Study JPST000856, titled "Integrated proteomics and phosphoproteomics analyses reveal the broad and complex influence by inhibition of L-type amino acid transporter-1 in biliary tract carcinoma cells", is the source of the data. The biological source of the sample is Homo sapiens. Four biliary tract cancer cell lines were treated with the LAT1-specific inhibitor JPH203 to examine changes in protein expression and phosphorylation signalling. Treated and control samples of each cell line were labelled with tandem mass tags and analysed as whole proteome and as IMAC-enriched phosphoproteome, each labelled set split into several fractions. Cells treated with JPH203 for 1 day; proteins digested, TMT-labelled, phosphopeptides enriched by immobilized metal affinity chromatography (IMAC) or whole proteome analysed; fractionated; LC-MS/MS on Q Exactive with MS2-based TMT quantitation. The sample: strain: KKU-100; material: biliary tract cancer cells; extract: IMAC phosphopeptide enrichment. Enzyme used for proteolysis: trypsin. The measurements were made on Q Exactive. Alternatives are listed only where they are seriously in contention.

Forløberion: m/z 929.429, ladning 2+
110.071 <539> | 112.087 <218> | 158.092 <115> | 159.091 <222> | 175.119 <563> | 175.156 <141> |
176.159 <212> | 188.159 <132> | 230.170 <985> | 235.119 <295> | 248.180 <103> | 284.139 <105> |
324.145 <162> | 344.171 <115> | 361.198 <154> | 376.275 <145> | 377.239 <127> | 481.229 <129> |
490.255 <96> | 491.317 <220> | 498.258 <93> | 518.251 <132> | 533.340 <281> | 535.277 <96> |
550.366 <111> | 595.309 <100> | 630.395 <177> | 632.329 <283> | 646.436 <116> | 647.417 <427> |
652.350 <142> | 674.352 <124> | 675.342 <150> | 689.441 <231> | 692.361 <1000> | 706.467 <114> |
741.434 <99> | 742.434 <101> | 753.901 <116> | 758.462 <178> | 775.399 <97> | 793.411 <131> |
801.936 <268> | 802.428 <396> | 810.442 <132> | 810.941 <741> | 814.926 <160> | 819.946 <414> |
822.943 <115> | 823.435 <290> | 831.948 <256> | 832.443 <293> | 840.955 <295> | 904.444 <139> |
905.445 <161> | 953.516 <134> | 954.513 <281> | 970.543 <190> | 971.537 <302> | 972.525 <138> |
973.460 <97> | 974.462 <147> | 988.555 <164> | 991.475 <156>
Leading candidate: (tmt)-FRRS(ph)ET(ph)PPHWR (confidence 0.99)
Mods: a TMT 6/10/11-plex tag on the N-terminus, phosphorylation on S4 and phosphorylation on T6; Chemical formula: C74[13C]4H119N24[15N]O24P2; Intensity explained: 39%; Backbone bonds with an ion: 8 of 10; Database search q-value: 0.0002; Source protein: Peptidyl-prolyl cis-trans isomerase G (PPIG, Q13427); Location: 353-363; Species: Homo sapiens; Precursor neutral mass: 1856.843 Da; Order not fixed by the main ion series: S4-T6
Annotation: 110.071: imm(H), 112.087: imm(R-17), 158.092: y1-17, 159.091: imm(W), 175.119: y1, 230.170: tag ion, 344.171: y2-17, 361.198: y2, 377.239: b1, 481.229: y3-17, 498.258: y3, 518.251: PPHW internal, 533.340: b2, 595.309: y4, 675.342: y5-17, 689.441: b3, 692.361: y5, 758.462: b4-98, 775.399: y6-98, 904.444: y7-98